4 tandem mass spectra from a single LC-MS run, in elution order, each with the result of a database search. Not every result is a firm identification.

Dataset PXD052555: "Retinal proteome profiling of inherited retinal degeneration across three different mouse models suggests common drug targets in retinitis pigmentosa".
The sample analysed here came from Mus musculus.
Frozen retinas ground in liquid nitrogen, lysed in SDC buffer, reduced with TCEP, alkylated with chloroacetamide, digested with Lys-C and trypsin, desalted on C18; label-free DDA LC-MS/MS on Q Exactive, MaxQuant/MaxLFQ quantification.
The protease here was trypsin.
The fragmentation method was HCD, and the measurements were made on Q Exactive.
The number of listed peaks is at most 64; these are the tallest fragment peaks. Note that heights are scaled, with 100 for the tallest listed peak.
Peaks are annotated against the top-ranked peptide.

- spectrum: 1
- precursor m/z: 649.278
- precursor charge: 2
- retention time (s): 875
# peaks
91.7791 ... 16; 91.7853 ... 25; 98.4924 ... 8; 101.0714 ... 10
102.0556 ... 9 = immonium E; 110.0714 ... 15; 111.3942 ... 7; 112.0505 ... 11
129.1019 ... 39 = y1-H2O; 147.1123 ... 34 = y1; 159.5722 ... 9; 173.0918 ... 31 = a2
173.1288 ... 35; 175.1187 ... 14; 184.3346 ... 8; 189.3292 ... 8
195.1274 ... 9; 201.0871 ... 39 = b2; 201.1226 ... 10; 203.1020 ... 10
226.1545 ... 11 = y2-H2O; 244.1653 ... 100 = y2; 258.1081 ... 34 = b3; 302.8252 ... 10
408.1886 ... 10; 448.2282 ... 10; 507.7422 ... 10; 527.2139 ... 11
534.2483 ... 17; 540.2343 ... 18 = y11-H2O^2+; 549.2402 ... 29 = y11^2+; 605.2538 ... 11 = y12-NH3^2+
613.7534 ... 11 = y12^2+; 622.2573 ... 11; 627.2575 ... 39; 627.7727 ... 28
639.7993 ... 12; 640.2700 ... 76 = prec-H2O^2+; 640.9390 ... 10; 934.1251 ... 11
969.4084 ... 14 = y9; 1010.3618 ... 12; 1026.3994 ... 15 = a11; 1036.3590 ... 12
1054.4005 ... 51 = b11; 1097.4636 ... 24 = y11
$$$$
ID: AEGAGTEEEGTPK, carrying a sodium ion in place of a proton (+21.982 Da) at an undetermined site - fairly high

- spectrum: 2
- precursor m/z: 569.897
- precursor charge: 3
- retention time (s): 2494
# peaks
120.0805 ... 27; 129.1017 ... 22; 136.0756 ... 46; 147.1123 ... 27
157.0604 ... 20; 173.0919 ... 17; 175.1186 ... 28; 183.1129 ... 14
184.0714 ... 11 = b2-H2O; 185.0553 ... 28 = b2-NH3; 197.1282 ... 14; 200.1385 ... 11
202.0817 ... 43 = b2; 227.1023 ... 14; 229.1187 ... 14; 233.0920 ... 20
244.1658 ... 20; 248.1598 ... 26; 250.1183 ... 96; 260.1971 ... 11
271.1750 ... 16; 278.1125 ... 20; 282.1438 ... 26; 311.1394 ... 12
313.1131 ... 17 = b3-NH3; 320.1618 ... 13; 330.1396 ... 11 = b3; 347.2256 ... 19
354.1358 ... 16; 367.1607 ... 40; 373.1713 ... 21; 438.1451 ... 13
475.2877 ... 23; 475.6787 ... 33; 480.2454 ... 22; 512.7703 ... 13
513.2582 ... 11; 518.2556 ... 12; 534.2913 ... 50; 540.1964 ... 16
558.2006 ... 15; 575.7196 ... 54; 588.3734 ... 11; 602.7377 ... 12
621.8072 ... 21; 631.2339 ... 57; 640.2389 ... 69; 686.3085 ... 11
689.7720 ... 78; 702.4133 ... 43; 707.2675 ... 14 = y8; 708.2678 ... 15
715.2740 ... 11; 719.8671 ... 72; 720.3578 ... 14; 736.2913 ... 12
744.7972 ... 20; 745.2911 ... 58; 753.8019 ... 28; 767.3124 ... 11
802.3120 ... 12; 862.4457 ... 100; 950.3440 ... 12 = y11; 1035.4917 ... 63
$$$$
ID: SNQVEAEGADAGPAPEAG + a calcium ion in place of two protons (+37.947 Da) (site open) - low

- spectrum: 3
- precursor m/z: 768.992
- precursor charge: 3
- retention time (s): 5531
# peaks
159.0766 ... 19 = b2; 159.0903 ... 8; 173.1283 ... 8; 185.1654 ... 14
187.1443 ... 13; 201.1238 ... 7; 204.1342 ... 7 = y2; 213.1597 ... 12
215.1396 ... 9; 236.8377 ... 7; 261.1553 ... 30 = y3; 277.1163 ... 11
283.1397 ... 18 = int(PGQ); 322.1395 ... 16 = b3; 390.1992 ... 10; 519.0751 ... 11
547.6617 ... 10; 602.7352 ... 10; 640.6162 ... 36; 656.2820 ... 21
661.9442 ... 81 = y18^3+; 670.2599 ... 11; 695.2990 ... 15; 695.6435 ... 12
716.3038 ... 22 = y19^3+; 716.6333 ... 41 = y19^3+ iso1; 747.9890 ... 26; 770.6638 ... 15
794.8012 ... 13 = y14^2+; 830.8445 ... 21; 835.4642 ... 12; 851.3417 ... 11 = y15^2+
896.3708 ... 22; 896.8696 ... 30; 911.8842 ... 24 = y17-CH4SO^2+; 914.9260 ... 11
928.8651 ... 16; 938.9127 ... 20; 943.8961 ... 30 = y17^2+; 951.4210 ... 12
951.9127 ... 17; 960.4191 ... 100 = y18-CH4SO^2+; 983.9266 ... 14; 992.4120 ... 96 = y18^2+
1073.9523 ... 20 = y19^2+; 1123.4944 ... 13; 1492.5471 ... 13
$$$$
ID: SAYPGQITSNM[+15.9949]FC[+57.0215]AGYLEGGK with a calcium ion in place of two protons (+37.947 Da) (unlocalised) - very low / SAYP[+15.9949]GQITSNMFC[+57.0215]AGYLEGGK, carrying a calcium ion in place of two protons (+37.947 Da) at an undetermined site - very low

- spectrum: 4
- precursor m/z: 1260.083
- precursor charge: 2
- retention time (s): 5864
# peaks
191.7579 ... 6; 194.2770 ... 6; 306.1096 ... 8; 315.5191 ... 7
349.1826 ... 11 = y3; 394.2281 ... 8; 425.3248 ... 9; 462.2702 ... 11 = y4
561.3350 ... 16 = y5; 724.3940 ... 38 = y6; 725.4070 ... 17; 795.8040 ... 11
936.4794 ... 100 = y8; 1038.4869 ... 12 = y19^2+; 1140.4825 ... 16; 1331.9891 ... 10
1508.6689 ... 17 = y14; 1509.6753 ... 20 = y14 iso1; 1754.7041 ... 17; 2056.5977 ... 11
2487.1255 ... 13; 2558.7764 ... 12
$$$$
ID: TDLNPDNLQGGDDLDPN[+0.9840]YVLSSR - fairly high